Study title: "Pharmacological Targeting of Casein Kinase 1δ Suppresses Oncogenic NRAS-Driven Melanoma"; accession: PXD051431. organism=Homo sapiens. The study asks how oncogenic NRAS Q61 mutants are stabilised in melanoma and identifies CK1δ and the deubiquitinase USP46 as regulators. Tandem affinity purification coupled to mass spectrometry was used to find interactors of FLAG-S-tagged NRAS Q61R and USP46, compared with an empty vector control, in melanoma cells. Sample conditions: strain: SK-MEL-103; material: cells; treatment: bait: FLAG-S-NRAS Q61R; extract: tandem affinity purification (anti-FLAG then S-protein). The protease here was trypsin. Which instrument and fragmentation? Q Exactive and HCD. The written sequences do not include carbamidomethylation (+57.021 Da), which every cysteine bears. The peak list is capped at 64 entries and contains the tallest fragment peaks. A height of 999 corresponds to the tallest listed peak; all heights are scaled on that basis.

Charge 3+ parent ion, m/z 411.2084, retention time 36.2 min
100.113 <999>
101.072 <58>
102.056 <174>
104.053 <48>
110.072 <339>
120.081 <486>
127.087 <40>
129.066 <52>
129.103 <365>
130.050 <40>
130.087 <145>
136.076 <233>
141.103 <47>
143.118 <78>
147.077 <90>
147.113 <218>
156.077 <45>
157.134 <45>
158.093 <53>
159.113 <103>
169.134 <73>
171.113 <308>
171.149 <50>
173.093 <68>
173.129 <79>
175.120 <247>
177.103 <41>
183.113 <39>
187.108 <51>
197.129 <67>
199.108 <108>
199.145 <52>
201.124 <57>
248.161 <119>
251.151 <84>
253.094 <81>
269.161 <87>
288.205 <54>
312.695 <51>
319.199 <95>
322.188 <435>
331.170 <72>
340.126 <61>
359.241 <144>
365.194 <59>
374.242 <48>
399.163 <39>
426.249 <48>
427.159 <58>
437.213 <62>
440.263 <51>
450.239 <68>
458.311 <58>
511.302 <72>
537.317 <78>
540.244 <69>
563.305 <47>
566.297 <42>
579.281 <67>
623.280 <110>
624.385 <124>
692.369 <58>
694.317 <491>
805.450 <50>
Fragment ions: 102.056 -> immonium E | 104.053 -> immonium M | 110.072 -> immonium H | 129.103 -> y1-18 | 130.087 -> y1-17 | 147.077 -> a2 | 147.113 -> y1 | 248.161 -> y2 | 319.199 -> y3 | 399.163 -> a4 | 427.159 -> b4 | 450.239 -> y4 | 540.244 -> b5 | 579.281 -> y5 | 692.369 -> y6 | 805.450 -> y7
Proposed sequence: SSDHLIEMATK (confident)
Modified residues: none | Precursor error: +9.7 ppm | Matched intensity: 25% | Protein: Unconventional myosin-Ib (MYO1B, O43795) | Taxon: Homo sapiens | Cleavage: one end was not made by the enzyme | Residues the ladder does not order: S1-H4